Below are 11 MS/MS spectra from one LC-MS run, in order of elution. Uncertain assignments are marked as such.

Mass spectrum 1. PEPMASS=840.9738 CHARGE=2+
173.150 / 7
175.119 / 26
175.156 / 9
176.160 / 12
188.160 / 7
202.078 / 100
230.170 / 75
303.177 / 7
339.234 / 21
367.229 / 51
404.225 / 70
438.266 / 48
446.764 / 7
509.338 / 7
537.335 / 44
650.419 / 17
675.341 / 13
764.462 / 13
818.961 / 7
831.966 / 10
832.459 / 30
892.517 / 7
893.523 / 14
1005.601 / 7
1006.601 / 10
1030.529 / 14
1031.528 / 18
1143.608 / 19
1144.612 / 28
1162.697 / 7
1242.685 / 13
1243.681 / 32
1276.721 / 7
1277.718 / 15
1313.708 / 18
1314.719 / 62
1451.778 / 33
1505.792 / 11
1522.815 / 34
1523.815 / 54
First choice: (+229.16)-HAVINQIGVDTQR via the M+1 peak
Estimated probability: 99%
Fragment annotation:
175.119: y1
230.170: whole tag
303.177: y2
339.234: a1
367.229: b1
404.225: y3
438.266: b2
446.764: b6^2
509.338: a3
537.335: b3
650.419: b4
675.341: y6
764.462: b5
831.966: prec-NH3^2
892.517: b6
893.523: b6 13C
1005.601: b7
1006.601: b7 13C
1030.529: y9
1031.528: y9 13C
1143.608: y10
1144.612: y10 13C
1242.685: y11
1243.681: y11 13C
1276.721: b10
1277.718: b10 13C
1313.708: y12
1314.719: y12 13C

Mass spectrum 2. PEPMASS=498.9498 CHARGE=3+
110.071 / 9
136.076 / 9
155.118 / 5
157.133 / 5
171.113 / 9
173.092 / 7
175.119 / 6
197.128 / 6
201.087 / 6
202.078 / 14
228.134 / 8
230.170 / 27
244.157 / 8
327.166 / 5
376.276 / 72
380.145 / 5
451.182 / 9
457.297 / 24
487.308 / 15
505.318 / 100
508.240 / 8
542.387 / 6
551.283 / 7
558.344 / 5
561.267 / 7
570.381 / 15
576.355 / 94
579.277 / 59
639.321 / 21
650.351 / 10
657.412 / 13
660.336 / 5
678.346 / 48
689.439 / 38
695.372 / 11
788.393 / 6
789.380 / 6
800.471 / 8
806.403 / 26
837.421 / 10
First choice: (+229.16)-INLSPTPTHER via the M+1 peak
Estimated probability: 60%
Fragment annotation:
110.071: immonium H
175.119: y1
230.170: whole tag
457.297: b2
542.387: a3
570.381: b3
639.321: y5
657.412: b4
837.421: y7

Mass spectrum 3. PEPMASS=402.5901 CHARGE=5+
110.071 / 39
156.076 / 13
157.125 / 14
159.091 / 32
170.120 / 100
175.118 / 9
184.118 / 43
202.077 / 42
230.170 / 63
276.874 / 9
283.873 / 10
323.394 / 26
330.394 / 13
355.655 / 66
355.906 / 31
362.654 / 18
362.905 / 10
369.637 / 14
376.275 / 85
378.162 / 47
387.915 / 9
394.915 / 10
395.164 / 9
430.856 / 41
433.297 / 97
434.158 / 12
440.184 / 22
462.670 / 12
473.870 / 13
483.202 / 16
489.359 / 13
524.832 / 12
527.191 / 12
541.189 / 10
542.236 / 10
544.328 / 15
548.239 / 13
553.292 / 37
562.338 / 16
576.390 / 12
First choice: (+229.16)-HGEVC(+57.02)PANWEEGK(+229.16) plus a calcium ion in place of two protons (+37.947 Da), site not determined
Estimated probability: 40%
Fragment annotation:
110.071: immonium H
159.091: immonium W
184.118: b1^2
230.170: whole tag
376.275: y1
433.297: y2
542.236: y7-NH3^2
544.328: y3-H2O
553.292: b3
562.338: y3

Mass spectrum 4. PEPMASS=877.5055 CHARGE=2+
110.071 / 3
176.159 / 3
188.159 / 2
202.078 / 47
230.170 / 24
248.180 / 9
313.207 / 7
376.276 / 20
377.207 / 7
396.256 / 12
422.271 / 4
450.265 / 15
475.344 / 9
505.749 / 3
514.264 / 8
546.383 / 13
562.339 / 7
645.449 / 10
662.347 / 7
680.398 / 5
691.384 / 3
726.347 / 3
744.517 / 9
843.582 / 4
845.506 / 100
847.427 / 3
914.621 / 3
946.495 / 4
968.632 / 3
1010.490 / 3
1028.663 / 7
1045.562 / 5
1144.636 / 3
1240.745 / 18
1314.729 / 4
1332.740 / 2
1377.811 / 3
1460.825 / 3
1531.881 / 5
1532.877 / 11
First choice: (+229.16)-M(+15.99)HPDNAVVVAVK(+229.16)
Estimated probability: 99%
Fragment annotation:
110.071: immonium H
230.170: whole tag
376.276: y1
377.207: b1
450.265: b2-CH4SO
475.344: y2
505.749: b7^2
514.264: b2
546.383: y3
645.449: y4
662.347: b4-CH4SO
680.398: y11-H2O^2
726.347: b4
744.517: y5
843.582: y6
845.506: prec-CH4SO^2
847.427: b6-CH4SO
914.621: y7
946.495: b7-CH4SO
1010.490: b7
1028.663: y8
1045.562: b8-CH4SO
1144.636: b9-CH4SO
1240.745: y10
1314.729: b11-CH4SO
1377.811: y11

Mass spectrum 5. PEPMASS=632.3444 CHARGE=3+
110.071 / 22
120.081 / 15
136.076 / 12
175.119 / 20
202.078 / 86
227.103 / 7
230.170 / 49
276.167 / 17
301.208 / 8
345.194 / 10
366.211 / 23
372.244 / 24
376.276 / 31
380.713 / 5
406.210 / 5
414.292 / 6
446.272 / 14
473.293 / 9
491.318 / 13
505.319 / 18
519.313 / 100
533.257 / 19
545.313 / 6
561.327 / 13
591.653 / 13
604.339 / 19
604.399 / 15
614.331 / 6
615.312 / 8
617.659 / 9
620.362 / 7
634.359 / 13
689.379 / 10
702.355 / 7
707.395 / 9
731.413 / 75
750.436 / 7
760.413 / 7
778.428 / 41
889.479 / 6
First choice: K(+229.16)DFSAIDSAPEEK(+229.16)
Estimated probability: 90%
Close rivals: (+229.16)-KDFSAIDSAPEEK(+229.16) (10%)
Localization is not certain.
Fragment annotation (best match):
120.081: immonium F
230.170: whole tag
345.194: b4-H2O^2
366.211: y4^2
376.276: y1
380.713: b5-H2O^2
473.293: b2
505.319: y2
620.362: b3
634.359: y3
689.379: b4-H2O
707.395: b4
731.413: y4
750.436: a5
760.413: b5-H2O
778.428: b5
889.479: y6

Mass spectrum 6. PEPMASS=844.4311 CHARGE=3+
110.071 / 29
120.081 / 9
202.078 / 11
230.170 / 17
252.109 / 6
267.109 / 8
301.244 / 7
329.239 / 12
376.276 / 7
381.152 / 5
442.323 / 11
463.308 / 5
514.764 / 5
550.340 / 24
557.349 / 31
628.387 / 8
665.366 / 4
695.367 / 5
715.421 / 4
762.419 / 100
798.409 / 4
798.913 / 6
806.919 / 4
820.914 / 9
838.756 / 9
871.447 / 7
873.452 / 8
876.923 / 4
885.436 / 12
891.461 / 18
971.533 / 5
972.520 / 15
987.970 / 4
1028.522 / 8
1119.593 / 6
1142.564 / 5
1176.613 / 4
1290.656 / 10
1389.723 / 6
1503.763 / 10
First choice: (+229.16)-VLN(+0.98)ASEQFGNVNHEPDSSK(+229.16)
Estimated probability: 99%
Fragment annotation:
110.071: immonium H
120.081: immonium F
230.170: whole tag
252.109: internal-NH
267.109: internal-HE
301.244: a1
329.239: b1
376.276: y1
381.152: internal-NHE
442.323: b2
463.308: y2
514.764: y7^2
550.340: y3
557.349: b3
628.387: b4
665.366: y4
715.421: b5
762.419: y5
820.914: b13^2
838.756: prec-NH3^3
873.452: y6-H2O
876.923: b14-NH3^2
885.436: b14^2
891.461: y6
972.520: b7
987.970: y16^2
1028.522: y7
1119.593: b8
1142.564: y8
1176.613: b9
1290.656: b10
1389.723: b11
1503.763: b12

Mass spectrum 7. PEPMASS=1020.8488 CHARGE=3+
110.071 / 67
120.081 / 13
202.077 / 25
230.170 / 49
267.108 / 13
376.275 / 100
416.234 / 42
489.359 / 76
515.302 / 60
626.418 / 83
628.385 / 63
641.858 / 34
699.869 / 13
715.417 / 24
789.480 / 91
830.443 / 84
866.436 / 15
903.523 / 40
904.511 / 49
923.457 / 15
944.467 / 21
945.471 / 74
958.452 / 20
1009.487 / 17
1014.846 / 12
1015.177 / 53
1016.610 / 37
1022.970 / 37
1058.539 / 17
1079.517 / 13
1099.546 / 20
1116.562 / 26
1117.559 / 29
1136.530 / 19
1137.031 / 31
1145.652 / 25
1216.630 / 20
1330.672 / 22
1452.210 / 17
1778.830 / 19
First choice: (+229.16)-GEVLSDN(+0.98)ATVNFGEDHELNYHLK(+229.16)
Estimated probability: 99%
Fragment annotation:
110.071: immonium H
120.081: immonium F
230.170: whole tag
267.108: internal-HE
376.275: y1
416.234: b2
489.359: y2
515.302: b3
626.418: y3
628.385: b4
641.858: y8^2
715.417: b5
789.480: y4
830.443: b6
903.523: y5
945.471: b7
958.452: b16^2
1014.846: prec-H2O^3
1015.177: prec-NH3^3
1016.610: y6
1022.970: b17^2
1058.539: y16^2
1079.517: b18^2
1099.546: b9-H2O
1117.559: b9
1136.530: b19^2
1137.031: b19^2 13C
1145.652: y7
1216.630: b10
1330.672: b11
1778.830: b15

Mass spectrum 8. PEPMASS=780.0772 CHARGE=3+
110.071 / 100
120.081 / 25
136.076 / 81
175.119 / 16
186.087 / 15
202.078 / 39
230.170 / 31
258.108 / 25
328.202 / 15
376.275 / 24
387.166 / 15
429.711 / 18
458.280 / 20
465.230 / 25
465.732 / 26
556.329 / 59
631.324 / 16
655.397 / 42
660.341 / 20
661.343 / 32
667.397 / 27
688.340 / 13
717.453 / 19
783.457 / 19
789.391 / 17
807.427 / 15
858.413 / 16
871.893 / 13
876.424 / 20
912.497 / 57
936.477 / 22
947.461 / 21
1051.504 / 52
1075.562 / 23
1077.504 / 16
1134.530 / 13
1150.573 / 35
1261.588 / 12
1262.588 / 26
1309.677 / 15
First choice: (+229.16)-GPTAVQEYLVN(+0.98)EIQEVYR
Estimated probability: 99%
Fragment annotation:
136.076: immonium Y
175.119: y1
230.170: whole tag
556.329: b4
655.397: b5
783.457: b6
912.497: b7
936.477: y7
1051.504: y8
1075.562: b8
1150.573: y9

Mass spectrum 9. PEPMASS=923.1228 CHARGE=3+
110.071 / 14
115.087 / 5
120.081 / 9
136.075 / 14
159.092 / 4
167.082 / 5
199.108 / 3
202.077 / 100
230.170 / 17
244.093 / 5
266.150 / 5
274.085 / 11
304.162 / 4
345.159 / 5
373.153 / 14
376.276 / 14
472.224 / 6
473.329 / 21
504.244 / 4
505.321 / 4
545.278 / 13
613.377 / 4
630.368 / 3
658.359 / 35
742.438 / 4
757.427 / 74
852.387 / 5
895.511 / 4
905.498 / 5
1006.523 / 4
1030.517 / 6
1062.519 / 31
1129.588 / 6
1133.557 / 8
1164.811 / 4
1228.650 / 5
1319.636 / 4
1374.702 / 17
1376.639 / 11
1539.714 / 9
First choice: (+229.16)-DAELVP(+15.99)C(+57.02)VVYGGEAPLNFSAEER
Estimated probability: 90%
Fragment annotation:
120.081: immonium F
136.075: immonium Y
230.170: whole tag
244.093: internal-GGE
274.085: internal-P(+15.99)C(+57.02)
304.162: y2
373.153: internal-VP(+15.99)C(+57.02)
472.224: internal-VP(+15.99)C(+57.02)V
504.244: y4
545.278: b3
630.368: a4
658.359: b4
757.427: b5
852.387: y7
1030.517: b7
1062.519: y9
1129.588: b8
1133.557: y10
1228.650: b9
1319.636: y12
1376.639: y13
1539.714: y14

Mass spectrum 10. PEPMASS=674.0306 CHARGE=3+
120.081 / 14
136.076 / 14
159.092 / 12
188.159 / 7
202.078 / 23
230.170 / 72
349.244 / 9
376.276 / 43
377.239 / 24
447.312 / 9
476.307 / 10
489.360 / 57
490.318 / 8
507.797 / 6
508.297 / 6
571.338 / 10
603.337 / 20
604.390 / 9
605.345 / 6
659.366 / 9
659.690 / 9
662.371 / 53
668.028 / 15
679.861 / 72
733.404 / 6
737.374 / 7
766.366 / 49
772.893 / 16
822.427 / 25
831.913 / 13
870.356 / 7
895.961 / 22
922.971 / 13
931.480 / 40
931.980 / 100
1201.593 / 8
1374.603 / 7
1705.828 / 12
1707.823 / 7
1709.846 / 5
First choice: (+229.16)-FVADMNSLTSVDLK(+229.16), carrying a sodium ion in place of a proton (+21.982 Da) at an undetermined site
Estimated probability: 40%
Fragment annotation:
120.081: immonium F
230.170: whole tag
349.244: a1
376.276: y1
377.239: b1
476.307: b2
489.360: y2
662.371: b4
668.028: prec-H2O^3
679.861: y10^2
737.374: y11^2
772.893: y12^2
822.427: y13^2

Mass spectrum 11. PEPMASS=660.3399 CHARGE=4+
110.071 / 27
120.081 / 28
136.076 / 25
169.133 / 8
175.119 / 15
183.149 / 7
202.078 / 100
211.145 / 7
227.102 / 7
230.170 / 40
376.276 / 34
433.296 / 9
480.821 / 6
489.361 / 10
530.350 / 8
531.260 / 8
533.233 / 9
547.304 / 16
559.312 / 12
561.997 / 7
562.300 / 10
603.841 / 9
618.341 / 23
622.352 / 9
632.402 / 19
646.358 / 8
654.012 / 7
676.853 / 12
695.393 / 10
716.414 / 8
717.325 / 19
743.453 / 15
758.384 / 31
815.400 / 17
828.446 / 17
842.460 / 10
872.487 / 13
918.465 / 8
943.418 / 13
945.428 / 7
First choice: (+229.16)-IVTAEEHNYLGGLGESVAGMLAR with a sodium ion in place of a proton (+21.982 Da) (unlocalised)
Estimated probability: 30%
Close rivals: (+229.16)-IVTAEEHNYIGGLGESVAGMLAR + a sodium ion in place of a proton (+21.982 Da) (site open) (10%)
The sequence fits with Ile and with Leu.
Fragment annotation (best match):
110.071: immonium H
136.076: immonium Y
175.119: y1
230.170: whole tag
547.304: y5
562.300: b8^2
618.341: y6
676.853: y14^2
743.453: b5
758.384: y15^2
815.400: y16^2
842.460: b14^2
872.487: b6

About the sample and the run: Species: Chryseobacterium sp. P567. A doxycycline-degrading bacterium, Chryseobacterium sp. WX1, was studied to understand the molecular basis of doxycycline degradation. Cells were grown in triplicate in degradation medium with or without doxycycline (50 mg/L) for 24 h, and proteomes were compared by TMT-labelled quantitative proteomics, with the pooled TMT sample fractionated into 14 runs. Recorded for this sample: strain: WX1; material: cells; time: 24 h; medium: doxycycline degradation medium. Digestion: trypsin. The peptide ions were fragmented by HCD; the mass spectrometer was Orbitrap Exploris 480.